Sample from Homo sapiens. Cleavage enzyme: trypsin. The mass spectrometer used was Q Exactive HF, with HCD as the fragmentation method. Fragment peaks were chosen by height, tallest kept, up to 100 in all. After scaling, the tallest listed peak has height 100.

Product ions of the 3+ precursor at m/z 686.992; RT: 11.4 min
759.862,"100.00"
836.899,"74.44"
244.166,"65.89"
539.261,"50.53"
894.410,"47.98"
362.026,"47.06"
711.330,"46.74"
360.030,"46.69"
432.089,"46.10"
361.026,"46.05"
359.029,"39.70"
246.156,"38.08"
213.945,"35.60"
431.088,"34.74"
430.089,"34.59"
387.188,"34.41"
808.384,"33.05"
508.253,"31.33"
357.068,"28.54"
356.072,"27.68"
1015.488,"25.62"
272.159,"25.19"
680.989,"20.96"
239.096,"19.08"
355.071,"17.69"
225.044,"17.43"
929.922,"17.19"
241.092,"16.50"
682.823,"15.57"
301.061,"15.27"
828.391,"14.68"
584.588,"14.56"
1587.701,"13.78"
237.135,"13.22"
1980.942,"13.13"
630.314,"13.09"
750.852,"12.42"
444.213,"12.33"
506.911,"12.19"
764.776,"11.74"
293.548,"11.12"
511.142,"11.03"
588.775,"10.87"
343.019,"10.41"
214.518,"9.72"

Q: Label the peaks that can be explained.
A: 246.156 (y2 +AR), 630.314 (y6), 1015.488 (y10), 508.253 (y10(2+)), 682.823 (y13(2+) +PHD), 711.330 (y14(2+) +G), 759.862 (y15(2+) +P), 808.384 (y16(2+) +P), 836.899 (y17(2+) +G), 894.410 (y18(2+) +D), 929.922 (y19(2+) +A), 272.159 (b2 +K(+72.02)A), 387.188 (b3 +D), 444.213 (b4 +G), 750.852 (y15-H2O(2+)), 828.391 (y17-NH3(2+)), 244.166 (a2), 680.989 (parent-H2O(3+))

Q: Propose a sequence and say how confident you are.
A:
- K(+72.02)ADGPPGPHDGGDRPSAEAR 90%

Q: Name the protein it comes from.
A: TBC1 domain family member 10B (TBC1D10B, Q4KMP7), residues 784 to 803.

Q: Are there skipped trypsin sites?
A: No.

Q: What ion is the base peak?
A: What appears at m/z 759.862 is y15(2+), namely the last 15 residues (PGPHDGGDRPSAEAR), charge 2+.

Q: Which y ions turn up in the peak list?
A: y2, y6, y10, y13, y14, y15, y16, y17, y18 and y19.